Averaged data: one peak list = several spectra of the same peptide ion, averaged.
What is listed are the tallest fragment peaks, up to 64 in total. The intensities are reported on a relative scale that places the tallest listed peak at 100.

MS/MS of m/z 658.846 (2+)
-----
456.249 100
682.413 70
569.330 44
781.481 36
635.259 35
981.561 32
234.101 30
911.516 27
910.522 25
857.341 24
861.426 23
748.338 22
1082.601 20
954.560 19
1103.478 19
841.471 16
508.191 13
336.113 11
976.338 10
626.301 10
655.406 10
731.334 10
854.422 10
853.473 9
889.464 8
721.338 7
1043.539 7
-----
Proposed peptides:
1. GDYAEVLLPPSR, probability 0.99
Modifications: none; Matched intensity: 66%; Residues whose order the peaks leave open: G1-Y3, P9-R12
Annotation: {"456.249": "y4", "682.413": "y6", "569.330": "y5", "781.481": "y7", "635.259": "b6", "981.561": "y9", "911.516": "y8 M+1", "910.522": "y8", "861.426": "b8", "748.338": "b7", "336.113": "b3"}

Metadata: Organism(s): Zea mays. The experiment used CID for fragmentation.